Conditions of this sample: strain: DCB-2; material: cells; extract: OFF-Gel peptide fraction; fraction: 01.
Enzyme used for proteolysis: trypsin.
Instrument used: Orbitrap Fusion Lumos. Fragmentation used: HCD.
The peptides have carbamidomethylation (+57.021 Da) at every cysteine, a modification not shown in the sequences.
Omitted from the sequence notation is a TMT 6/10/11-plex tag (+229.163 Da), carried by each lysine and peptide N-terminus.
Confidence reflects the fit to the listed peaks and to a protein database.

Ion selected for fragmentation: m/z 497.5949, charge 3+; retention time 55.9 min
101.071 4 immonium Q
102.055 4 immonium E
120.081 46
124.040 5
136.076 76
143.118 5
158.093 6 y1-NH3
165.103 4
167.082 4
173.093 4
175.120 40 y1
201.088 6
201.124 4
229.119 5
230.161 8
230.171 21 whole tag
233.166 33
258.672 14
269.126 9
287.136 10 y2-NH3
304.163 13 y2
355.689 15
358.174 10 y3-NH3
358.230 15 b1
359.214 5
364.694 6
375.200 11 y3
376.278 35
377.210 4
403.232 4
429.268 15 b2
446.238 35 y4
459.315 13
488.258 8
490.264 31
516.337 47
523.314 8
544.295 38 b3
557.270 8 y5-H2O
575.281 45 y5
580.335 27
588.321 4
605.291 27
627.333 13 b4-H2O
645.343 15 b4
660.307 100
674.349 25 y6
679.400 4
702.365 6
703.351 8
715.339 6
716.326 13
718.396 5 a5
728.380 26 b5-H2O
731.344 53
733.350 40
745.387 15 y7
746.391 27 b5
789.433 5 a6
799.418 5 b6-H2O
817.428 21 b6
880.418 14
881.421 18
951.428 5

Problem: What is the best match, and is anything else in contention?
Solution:
- QADTTAVEAAER, 0.99

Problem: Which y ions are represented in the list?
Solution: y1, y2, y3, y4, y5, y6 and y7.

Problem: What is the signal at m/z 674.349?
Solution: Peak m/z 674.349 -> y6: the last 6 residues (VEAAER), charge 1+.